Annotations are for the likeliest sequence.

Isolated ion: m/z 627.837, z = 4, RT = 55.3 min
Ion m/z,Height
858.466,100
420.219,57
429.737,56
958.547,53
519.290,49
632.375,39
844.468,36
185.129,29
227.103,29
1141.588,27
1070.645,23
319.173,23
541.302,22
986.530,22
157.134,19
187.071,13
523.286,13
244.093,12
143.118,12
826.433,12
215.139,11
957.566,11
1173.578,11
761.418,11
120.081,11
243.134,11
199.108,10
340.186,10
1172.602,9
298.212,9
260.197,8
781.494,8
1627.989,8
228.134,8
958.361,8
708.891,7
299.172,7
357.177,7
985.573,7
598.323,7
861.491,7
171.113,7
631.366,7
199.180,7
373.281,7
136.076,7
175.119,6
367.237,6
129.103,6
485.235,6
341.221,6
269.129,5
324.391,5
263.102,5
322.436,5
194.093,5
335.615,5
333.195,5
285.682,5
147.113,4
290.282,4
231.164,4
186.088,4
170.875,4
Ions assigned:
- internal-GI-CO, 143.118
- internal-AI-CO, 157.134
- internal-GI, 171.113
- y1, 175.119
- internal-AI, 185.129
- internal-NA, 186.088
- internal-GE, 187.071
- internal-PE-CO, 199.108
- a2, 215.139
- internal-PE, 227.103
- internal-IN, 228.134
- b2, 243.134
- internal-GEG, 244.093
- internal-INA, 299.172
- y3, 319.173
- internal-PEI, 340.186
- internal-IIN, 341.221
- internal-AIDG, 357.177
- y4, 420.219
- y8 2+, 429.737
- y5, 519.290
- b5-H2O, 523.286
- b5, 541.302
- y6, 632.375
- y7, 761.418
- b8, 826.433
- y8, 858.466
- y10, 986.530
- y12, 1172.602
Call: EIINAIDGIGGLGIGEGAPEIVTGSR
Confidence in the match: very likely
Intensity explained: 64%; Organism: Homo sapiens; Neutral mass: 2507.319 Da; Order not fixed by the main ion series: E1-I2, I3-A5, I6-G8, I9-I14, G15-E16, G17-A18, G24-S25

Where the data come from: The material is from Homo sapiens. The sample was digested using trypsin. Fragmentation used: HCD.